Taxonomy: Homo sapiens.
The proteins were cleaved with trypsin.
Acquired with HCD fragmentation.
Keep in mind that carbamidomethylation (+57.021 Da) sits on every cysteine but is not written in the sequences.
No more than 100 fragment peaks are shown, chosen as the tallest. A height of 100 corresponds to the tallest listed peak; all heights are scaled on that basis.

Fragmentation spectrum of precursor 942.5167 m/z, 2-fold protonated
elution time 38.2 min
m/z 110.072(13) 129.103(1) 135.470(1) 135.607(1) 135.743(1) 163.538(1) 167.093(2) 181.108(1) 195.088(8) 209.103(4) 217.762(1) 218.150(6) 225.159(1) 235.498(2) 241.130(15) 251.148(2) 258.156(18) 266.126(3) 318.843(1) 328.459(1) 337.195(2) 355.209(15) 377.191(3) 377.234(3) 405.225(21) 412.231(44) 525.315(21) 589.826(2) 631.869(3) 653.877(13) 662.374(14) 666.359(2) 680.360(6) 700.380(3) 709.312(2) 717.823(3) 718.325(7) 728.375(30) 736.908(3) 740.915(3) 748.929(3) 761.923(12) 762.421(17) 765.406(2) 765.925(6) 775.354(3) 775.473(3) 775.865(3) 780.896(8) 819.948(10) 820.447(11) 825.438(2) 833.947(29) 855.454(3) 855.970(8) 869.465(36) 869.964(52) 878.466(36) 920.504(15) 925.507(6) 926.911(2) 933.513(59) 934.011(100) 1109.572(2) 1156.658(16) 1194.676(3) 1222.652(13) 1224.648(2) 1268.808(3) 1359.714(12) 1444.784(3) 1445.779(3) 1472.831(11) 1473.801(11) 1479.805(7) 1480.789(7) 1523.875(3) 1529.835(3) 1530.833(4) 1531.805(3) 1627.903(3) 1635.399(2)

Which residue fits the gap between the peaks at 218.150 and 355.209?
Peak-to-peak difference 137.059; matches histidine (H), residue mass 137.059.

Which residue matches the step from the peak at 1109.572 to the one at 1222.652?
Spacing 113.080 -> leucine or isoleucine (L/I), residue mass 113.084.

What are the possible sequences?
1. TRFPPEPNGILHIGHAK (0.99)

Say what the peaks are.
110.072: Imm-H
129.103: y1-H2O
167.093: internal-GH-CO
181.108: internal-HA-CO
195.088: internal-GH
209.103: internal-HA
218.150: y2
241.130: b2-NH3
251.148: internal-LH
258.156: b2
266.126: internal-GHA
337.195: y3-H2O
355.209: y3
377.234: a3
405.225: b3
412.231: y4
525.315: y5
662.374: y6
680.360: b12^2+
700.380: a6
728.375: b6
736.908: b13^2+
765.406: b14^2+
833.947: b15^2+
869.465: b16^2+
869.964: b16^2+ isotope
933.513: prec-H2O^2+
934.011: prec-NH3^2+
1109.572: b10
1156.658: y11
1222.652: b11
1359.714: b12
1479.805: y14
1529.835: b14
1530.833: b14 isotope

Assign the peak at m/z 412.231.
m/z 412.231 = y4; the last 4 residues (GHAK), charge 1+.

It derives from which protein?
Glutamine--tRNA ligase (QARS1, P47897), residues 266 to 282.

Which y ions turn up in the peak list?
y2, y3, y4, y5, y6, y11 and y14.